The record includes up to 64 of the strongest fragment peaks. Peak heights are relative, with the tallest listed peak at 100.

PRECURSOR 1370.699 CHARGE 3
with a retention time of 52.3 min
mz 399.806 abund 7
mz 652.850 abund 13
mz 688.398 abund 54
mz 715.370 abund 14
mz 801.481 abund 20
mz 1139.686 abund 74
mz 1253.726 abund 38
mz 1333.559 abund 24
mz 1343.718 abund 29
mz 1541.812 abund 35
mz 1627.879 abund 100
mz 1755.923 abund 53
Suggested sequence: MISSGLQSVDFYAINTDSQALLQSSAENPLQIGELLTR 0.60 / another sequence or form 0.40
Measured neutral mass: 4109.075 Da
Ion assignments: 1627.88 = y15, 1139.69 = y10, 688.40 = y6, 1755.92 = y16, 1253.73 = y11, 801.48 = y7

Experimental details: The sample is from Arabidopsis thaliana. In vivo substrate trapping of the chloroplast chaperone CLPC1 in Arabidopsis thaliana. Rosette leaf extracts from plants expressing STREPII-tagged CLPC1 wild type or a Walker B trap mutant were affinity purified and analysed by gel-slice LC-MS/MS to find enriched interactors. Experimental condition: material: rosette leaf, StrepTactin affinity eluate. Enzymatic digestion was performed using trypsin. Mass spectrometer used: Q Exactive.